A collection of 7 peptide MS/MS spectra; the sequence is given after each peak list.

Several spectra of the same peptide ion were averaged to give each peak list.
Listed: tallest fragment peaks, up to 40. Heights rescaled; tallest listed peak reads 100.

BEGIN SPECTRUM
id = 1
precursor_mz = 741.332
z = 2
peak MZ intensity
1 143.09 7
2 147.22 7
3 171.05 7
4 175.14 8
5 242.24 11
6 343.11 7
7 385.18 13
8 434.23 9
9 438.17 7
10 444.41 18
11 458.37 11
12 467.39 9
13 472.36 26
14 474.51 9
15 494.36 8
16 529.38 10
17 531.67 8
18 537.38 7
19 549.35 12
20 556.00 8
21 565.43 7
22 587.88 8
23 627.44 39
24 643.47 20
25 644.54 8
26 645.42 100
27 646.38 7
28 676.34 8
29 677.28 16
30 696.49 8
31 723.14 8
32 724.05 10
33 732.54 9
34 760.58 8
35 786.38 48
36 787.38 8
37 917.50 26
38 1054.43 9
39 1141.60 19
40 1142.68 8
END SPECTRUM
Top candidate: AVAVSHMPC(+57.02)GHC(+57.02)R (prob. 99%)
Modifications: carbamidomethylation on C9 and carbamidomethylation on C12
Calculated monoisotopic mass: 1480.6486 Da
Peak labels: 175.14 y1, 242.24 b3, 472.36 y3, 529.38 y4, 537.38 a6, 565.43 b6, 645.42 b12-H2O++, 696.49 b7, 732.54 precursor-H2O++, 786.38 y6, 787.38 y6 iso1, 917.50 y7, 1054.43 y8, 1141.60 y9, 1142.68 y9 iso1

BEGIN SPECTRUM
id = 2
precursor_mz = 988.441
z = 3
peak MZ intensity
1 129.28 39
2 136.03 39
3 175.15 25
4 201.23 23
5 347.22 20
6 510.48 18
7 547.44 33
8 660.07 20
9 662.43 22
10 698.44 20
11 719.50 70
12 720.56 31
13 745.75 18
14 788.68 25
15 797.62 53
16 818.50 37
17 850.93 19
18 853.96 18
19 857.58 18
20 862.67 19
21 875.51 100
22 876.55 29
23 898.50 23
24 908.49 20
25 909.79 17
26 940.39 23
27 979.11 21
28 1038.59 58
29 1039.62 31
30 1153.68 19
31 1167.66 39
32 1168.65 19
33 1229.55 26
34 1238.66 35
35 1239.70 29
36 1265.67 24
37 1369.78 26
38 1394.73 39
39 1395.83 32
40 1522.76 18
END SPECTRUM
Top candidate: DDSGYITRDELEQ(+0.98)AMAEYGVGDEASIK (prob. 98%)
Modifications: deamidation on Q13
Calculated monoisotopic mass: 2962.3026 Da
Peak labels: 129.28 y1-H2O, 136.03 Y immonium, 347.22 a4 or y3, 547.44 y5, 662.43 y6, 719.50 y7, 720.56 y7 iso1, 818.50 y8, 857.58 y9-H2O, 875.51 y9, 876.55 y9 iso1, 908.49 b8, 1038.59 y10, 1039.62 y10 iso1, 1167.66 y11, 1168.65 y11 iso1, 1238.66 y12, 1239.70 y12 iso1, 1265.67 b11, 1369.78 y13, 1394.73 b12, 1395.83 b12 iso1

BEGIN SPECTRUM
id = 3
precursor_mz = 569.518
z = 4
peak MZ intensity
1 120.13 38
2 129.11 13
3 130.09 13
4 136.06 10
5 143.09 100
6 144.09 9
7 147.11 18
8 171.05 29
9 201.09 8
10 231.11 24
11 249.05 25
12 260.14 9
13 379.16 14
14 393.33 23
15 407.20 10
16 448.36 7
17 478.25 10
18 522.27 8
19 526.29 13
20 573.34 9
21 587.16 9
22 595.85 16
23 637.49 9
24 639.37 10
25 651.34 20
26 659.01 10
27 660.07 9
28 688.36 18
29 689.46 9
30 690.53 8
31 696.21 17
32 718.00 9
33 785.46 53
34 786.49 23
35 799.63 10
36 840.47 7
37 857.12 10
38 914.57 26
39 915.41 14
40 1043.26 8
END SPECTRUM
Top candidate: AVEFDDYC(+57.02)HSHQ(+0.98)PPIAFIK (prob. 99%)
Modifications: carbamidomethylation on C8 and deamidation on Q12
Calculated monoisotopic mass: 2274.0416 Da
Peak labels: 120.13 F immonium, 129.11 y1-H2O, 130.09 y1-NH3, 136.06 Y immonium, 143.09 a2, 147.11 y1, 171.05 b2, 260.14 y2, 393.33 y7++, 407.20 y3, 478.25 y4, 526.29 y9++, 573.34 y5-H2O, 688.36 y6, 689.46 y6 iso1, 785.46 y7, 786.49 y7 iso1, 840.47 b7, 914.57 y8, 915.41 y8 iso1

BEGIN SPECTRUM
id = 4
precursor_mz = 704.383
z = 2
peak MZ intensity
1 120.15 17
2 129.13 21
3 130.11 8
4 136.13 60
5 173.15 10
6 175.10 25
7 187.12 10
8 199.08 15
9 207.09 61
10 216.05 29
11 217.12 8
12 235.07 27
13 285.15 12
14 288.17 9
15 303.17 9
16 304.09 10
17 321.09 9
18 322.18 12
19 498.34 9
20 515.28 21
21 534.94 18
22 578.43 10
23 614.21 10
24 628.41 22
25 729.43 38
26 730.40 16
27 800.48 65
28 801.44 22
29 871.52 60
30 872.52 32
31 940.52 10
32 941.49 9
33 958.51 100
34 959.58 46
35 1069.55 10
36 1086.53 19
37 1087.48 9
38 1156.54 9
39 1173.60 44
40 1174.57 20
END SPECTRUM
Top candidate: AYSQSAATLNLLR (prob. 99%)
Modifications: none
Calculated monoisotopic mass: 1406.7518 Da
Peak labels: 136.13 Y immonium, 175.10 y1, 207.09 a2, 235.07 b2, 288.17 y2, 304.09 b3-H2O, 322.18 b3, 498.34 y4-NH3, 515.28 y4, 534.94 y10-H2O++, 578.43 y11-H2O++, 628.41 y5, 729.43 y6, 730.40 y6 iso1, 800.48 y7, 801.44 y7 iso1, 871.52 y8, 872.52 y8 iso1, 940.52 y9-H2O, 958.51 y9, 959.58 y9 iso1, 1069.55 y10-NH3, 1086.53 y10, 1087.48 y10 iso1, 1156.54 y11-NH3, 1173.60 y11, 1174.57 y11 iso1

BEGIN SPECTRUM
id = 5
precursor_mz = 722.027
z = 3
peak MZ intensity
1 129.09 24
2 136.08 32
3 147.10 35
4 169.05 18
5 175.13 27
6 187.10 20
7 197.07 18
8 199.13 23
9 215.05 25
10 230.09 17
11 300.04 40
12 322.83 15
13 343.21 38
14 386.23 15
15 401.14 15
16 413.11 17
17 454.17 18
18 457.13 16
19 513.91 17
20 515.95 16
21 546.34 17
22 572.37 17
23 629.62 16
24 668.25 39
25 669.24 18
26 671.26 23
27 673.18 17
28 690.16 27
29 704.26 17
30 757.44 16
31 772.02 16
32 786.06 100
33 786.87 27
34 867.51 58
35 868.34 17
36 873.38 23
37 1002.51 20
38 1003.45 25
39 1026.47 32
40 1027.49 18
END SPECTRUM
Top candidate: ESTLYGGDTDVTEKPVEPVK (prob. 90%)
Modifications: none
Calculated monoisotopic mass: 2163.0583 Da
Peak labels: 129.09 y1-H2O, 136.08 Y immonium, 147.10 y1, 199.13 b2-H2O, 300.04 b3-H2O, 343.21 y3, 413.11 b4-H2O, 454.17 y4-H2O, 513.91 y9++, 668.25 y6, 669.24 y6 iso1, 671.26 y12++, 690.16 b7-H2O, 757.44 y14++, 786.06 y15++, 867.51 y16++, 1026.47 y9, 1027.49 y9 iso1

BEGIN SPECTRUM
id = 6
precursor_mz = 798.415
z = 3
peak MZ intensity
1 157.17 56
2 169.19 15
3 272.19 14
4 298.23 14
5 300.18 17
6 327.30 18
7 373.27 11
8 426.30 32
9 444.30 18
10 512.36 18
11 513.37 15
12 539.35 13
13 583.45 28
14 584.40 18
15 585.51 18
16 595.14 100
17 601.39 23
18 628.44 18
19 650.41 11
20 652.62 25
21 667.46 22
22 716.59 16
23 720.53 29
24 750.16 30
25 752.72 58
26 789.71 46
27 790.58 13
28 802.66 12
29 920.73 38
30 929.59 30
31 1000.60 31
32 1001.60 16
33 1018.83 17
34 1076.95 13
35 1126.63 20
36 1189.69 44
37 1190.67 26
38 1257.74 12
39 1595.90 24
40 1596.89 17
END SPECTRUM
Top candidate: DGVTALAVAPGPSGSLASGSIDHSVK (prob. 90%)
Modifications: none
Calculated monoisotopic mass: 2392.2234 Da
Peak labels: 272.19 b3, 373.27 b4, 426.30 b5-H2O, 444.30 b5, 539.35 b6-H2O, 585.51 y5, 628.44 b7, 750.16 y16++, 789.71 y17-H2O++, 929.59 y9, 1000.60 y10, 1001.60 y10 iso1, 1257.74 y13, 1595.90 y17, 1596.89 y17 iso1

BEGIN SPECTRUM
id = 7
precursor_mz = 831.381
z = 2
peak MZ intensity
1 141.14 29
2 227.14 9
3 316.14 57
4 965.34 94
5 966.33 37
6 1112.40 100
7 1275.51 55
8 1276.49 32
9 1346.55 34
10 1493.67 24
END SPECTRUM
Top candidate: APFAYFSSSSGGGAAER (prob. 90%)
Modifications: none
Calculated monoisotopic mass: 1660.7481 Da
Peak labels: 141.14 a2, 316.14 b3, 965.34 y11, 966.33 y11 iso1, 1112.40 y12, 1275.51 y13, 1276.49 y13 iso1, 1346.55 y14, 1493.67 y15

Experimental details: The material is from Zea mays. Ion dissociation was performed by HCD. Fragment m/z values are accurate only to about 0.5.